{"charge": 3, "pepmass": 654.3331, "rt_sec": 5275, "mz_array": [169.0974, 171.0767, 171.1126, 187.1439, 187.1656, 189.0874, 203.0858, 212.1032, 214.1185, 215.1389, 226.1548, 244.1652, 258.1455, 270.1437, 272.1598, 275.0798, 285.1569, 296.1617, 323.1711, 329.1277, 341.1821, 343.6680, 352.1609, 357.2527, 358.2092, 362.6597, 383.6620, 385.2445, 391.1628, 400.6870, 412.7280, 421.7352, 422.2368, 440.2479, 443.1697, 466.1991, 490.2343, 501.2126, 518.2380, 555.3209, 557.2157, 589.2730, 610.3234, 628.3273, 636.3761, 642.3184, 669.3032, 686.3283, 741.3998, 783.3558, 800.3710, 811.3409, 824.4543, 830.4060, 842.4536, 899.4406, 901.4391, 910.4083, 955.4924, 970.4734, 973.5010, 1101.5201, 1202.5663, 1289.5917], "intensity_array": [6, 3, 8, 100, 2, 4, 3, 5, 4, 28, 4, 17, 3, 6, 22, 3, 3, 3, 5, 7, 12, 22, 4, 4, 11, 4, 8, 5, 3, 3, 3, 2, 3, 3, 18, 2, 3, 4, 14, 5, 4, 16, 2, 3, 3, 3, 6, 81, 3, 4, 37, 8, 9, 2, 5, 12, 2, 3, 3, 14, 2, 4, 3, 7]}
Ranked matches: {"TIGISTVSTMAVNPAC[+57.0215]NPK": "secure, 99%"}
Chemical formula: C82H141N23O28S2
Error: +0.9 ppm
Explained intensity: 82%
Bonds covered: 14 of 18
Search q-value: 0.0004
Neutral mass: 1959.977 Da
Specificity: one end was not made by the enzyme
Identified fragments: 169.10 int(PA), 171.08 int(ST-18), 171.11 int(IG), 187.14 a2, 189.09 int(ST), 203.09 int(MA), 212.10 int(NP), 214.12 int(VN), 215.14 b2, 226.15 y2-18, 244.17 y2, 258.15 int(GIS), 272.16 b3, 275.08 int(C[+57.0215]N), 285.16 int(AVN), 329.13 int(PAC[+57.0215]), 341.18 y3-17, 343.67 y6^2, 358.21 y3, 385.24 b4, 391.16 int(STMA), 400.69 y7^2, 443.17 int(NPAC[+57.0215]), 501.21 y4-17, 518.24 y4, 589.27 y5, 669.30 y6-17, 686.33 y6, 800.37 y7, 842.45 b9-18, 899.44 y8, 970.47 y9, 973.50 b10-18, 1101.52 y10, 1202.57 y11, 1289.59 y12

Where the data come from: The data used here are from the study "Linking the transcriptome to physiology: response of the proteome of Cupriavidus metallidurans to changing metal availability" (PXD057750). The biological material was derived from Cupriavidus metallidurans CH34. Conditions of this sample: medium: Tris-buffered mineral salt medium with sodium gluconate. The proteins were cleaved with trypsin. Mass spectrometer Orbitrap Exploris 480, fragmentation HCD.